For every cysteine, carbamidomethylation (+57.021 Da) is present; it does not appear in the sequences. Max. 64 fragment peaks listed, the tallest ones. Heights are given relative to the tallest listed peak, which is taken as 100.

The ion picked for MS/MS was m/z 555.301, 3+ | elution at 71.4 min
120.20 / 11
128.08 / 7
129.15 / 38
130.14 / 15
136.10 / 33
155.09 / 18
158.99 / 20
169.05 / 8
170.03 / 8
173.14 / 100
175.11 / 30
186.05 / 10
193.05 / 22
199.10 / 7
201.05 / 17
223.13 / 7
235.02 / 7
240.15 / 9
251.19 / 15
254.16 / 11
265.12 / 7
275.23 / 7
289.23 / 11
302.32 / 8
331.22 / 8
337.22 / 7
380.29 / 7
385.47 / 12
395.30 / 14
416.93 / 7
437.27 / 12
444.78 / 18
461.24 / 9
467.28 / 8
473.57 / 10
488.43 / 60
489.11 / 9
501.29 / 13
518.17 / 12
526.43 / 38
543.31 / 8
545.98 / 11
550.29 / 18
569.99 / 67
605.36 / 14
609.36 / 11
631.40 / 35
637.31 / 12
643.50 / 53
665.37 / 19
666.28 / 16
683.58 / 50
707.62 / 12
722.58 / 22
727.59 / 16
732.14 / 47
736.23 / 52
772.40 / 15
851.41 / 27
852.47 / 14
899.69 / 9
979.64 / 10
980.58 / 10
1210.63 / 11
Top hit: SIPGVTEKWDLYVR with an M+1 precursor
Posterior probability: 0.90
Mods: none | Chemical formula: C77H119N19O22 | Monoisotopic mass: 1661.8777 Da | Bonds covered: 8 of 13 | Observed mass: 1662.881 Da (M+1 peak) | Order not shown by the fragments: S1-I2, G4-E7, Y12-V13
Fragment assignments: y1 at 175.11, y3 at 437.27, y4 at 550.29, y5 at 665.37, y6 at 851.41, y7 at 979.64, y11++ at 683.58, y12++ at 732.14, y12+++ at 488.43, b2 at 201.05, y8-H2O++ at 545.98, b4-H2O at 337.22, a2 at 173.14, imm. Y at 136.10, imm. W at 158.99, y6 M+1 at 852.47

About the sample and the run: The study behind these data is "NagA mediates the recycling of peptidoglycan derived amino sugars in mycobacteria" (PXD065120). This one is from Mycolicibacterium smegmatis. Experimental condition: material: whole cells; medium: Middlebrook 7H9; time: mid-exponential phase (OD600 0.8); genotype: nagA deletion mutant. Proteins were proteolysed with trypsin. The instrument in this experiment was Orbitrap Fusion. Expect fragment mass errors of up to 0.5 m/z.